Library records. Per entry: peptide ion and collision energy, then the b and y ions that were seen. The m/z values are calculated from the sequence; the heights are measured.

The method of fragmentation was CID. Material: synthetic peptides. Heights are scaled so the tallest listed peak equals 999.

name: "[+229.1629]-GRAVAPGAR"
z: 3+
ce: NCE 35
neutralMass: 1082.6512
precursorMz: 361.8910
mz: [175.12,200.62,222.15,236.14,246.16,257.67,285.67,287.19,303.18,307.20,321.19,342.72,391.25,399.24,400.23,419.76,443.29,455.28,471.27,514.33,570.34,613.40,641.37,684.44,838.51]
y: [330,380,450,50,30,90,40,60,190,130,40,360,50,70,999,899,30,709,320,10,150,20,120,30,30]
ann: ["y1","y4++","b2++","y5++","y2","b3++","y6++","b1","y3","b4++","y7++","b5++","b6++","y8++","y4","b7++","b2","b8++","y5","b3","y6","b4","y7","b5","b7"]

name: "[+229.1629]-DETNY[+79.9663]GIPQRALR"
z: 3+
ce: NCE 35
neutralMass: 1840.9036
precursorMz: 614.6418
mz: [175.12,258.17,288.20,322.20,345.20,359.24,370.73,427.27,455.78,474.24,515.34,575.29,577.30,634.32,643.40,684.84,689.33,740.45,742.34,749.36,777.86,834.40,910.56,932.36,989.38,1102.47]
y: [30,30,30,20,130,90,999,50,90,80,20,70,100,20,20,120,110,240,120,70,150,470,30,40,150,320]
ann: ["y1","y4++","y2","y5++","b1","y3","y6++","y7++","y8++","b2","y4","b3","y9++","y10++","y5","y11++","b4","y6","b10++","y12++","b11++","b12++","y8","b5","b6","b7"]

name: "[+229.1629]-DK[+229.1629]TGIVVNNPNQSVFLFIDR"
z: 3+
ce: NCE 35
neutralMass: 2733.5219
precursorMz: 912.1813
mz: [290.15,345.20,351.73,402.26,403.23,430.77,487.31,536.84,550.30,562.81,586.38,619.83,643.40,663.38,668.36,700.42,702.46,725.38,748.95,782.40,803.50,805.97,810.45,831.93,860.52,870.00,963.05,966.52,973.61,996.55,1036.58,1072.68,1093.12,1124.61,1166.66,1171.75,1195.67,1223.20,1238.65,1280.71,1285.79,1335.71,1399.83,1449.75,1496.88,1563.79,1662.86,1761.93]
y: [30,50,20,20,130,120,390,589,270,10,659,20,689,180,350,999,20,70,190,50,10,140,400,40,50,360,230,10,70,280,380,190,430,220,230,270,150,80,120,400,210,819,280,110,10,170,70,30]
ann: ["y2","b1","b2++","b3++","y3","b4++","b5++","b6++","y4","y9++","b7++","y10++","b8++","y5","y11++","b9++","b2","y12++","b10++","y13++","b3","b11++","y6","y14++","b4","b12++","b14++","y17++","b5","y8","b15++","b6","b16++","y9","b17++","b7","y19++","b18++","y10","b19++","b8","y11","b9","y12","b10","y13","y14","y15"]

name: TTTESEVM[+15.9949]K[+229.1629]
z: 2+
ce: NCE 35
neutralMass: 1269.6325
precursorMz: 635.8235
mz: [203.10,304.15,376.28,419.73,433.19,484.25,520.22,523.31,534.78,585.30,622.38,649.27,748.34,751.42,838.45,895.37,967.50,1068.54]
y: [20,30,539,50,110,110,70,999,709,40,689,120,260,240,450,140,100,60]
ann: ["b2","b3","y1","y5++","b4","y6++","b5","y2","y7++","y8++","y3","b6","b7","y4","y5","b8","y6","y7"]

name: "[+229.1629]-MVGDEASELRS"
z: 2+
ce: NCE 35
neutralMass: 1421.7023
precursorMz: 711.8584
mz: [262.15,361.21,375.24,460.28,504.28,517.30,591.31,632.33,659.34,662.35,761.37,791.39,832.41,906.42,919.44,963.44,1048.48,1062.51,1161.57]
y: [10,220,430,150,10,60,30,999,529,310,300,759,170,40,100,260,579,280,80]
ann: ["y2","b1","y3","b2","y4","b3","y5","b4","b10++","y6","b5","y7","b6","y8","b7","y9","b8","y10","b9"]

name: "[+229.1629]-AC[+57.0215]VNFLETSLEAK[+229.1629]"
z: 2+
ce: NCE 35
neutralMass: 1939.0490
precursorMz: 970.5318
mz: [301.21,376.28,447.31,461.24,560.31,576.36,674.35,689.44,776.47,820.43,821.42,877.52,934.50,1006.56,1063.54,1119.65,1164.59,1251.62,1266.71,1364.71,1380.76,1479.83,1493.75,1564.79,1639.86]
y: [90,320,689,420,300,360,659,270,519,80,879,989,699,679,999,739,360,210,470,160,679,220,719,300,280]
ann: ["b1","y1","y2","b2","b3","y3","b4","y4","y5","y12++","b5","y6","b6","y7","b7","y8","b8","b9","y9","b10","y10","y11","b11","b12","y12"]